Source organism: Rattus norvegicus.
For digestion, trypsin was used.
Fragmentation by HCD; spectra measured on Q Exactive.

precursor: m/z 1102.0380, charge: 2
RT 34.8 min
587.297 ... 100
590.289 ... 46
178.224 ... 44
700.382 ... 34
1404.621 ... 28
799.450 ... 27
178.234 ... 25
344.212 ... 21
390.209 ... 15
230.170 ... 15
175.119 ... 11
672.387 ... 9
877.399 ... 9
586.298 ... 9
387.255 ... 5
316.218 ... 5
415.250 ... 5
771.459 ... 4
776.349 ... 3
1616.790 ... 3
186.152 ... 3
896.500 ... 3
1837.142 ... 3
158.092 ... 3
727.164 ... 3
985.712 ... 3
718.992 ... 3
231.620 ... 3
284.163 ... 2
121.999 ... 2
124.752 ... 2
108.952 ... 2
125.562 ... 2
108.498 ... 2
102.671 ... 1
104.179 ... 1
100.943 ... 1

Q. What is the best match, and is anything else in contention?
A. [TMT6plex]-NAGDLVPATEETADAESGAR
Estimated confidence: firm

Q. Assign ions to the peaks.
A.
- 158.092: y1-NH3
- 175.119: y1
- 230.170: intact tag
- 316.218: a1
- 344.212: b1
- 387.255: a2
- 390.209: y4
- 415.250: b2
- 587.297: b4
- 590.289: y6
- 672.387: a5
- 700.382: b5
- 771.459: a6
- 776.349: y8
- 799.450: b6
- 877.399: y9
- 896.500: b7
- 1404.621: y14

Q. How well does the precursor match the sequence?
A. Against the calculated m/z of 1102.0374, the error is +0.5 ppm.

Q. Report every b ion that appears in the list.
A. b1, b2, b4, b5, b6 and b7.

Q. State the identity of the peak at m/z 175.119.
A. m/z 175.119 is due to y1, that is, the last residue (R), charge 1+.